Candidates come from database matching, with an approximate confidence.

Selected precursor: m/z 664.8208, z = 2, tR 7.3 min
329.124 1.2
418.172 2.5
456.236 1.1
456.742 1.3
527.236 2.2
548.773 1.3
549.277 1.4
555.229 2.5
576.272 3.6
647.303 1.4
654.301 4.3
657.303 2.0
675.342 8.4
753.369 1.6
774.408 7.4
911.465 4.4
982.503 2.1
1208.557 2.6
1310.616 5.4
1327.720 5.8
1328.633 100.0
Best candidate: MTNAHVVSNAER (confident, 99%)
Modified residues: none | Formula: C53H89N19O19S | Calculated mass: 1327.6303 Da | Mass error: -2.4 ppm | Bond coverage: 6 of 11 | Organism: Akkermansia muciniphila | Precursor neutral mass: 1327.627 Da | Specificity: one end was not made by the enzyme
Peak annotations:
329.124 1.2 [b3-H2O]
418.172 2.5 [b4]
456.236 1.1 [y8^2]
456.742 1.3 [unassigned]
527.236 2.2 [a5]
548.773 1.3 [y10^2]
549.277 1.4 [y10^2 iso1]
555.229 2.5 [b5]
576.272 3.6 [y5]
647.303 1.4 [unassigned]
654.301 4.3 [b6]
657.303 2.0 [unassigned]
675.342 8.4 [y6]
753.369 1.6 [b7]
774.408 7.4 [y7]
911.465 4.4 [y8]
982.503 2.1 [y9]
1208.557 2.6 [unassigned]
1310.616 5.4 [unassigned]
1327.720 5.8 [unassigned]
1328.633 100.0 [prec]

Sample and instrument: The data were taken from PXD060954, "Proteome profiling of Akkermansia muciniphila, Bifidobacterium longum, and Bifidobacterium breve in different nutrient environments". The sample material stems from Akkermansia muciniphila ATCC BAA-835. Experimental condition: strain: ATCC BAA-835; treatment: monoculture; medium: BHI base medium; material: cell pellet; time: 24 h. enzyme=trypsin. Spectra were acquired on timsTOF Pro.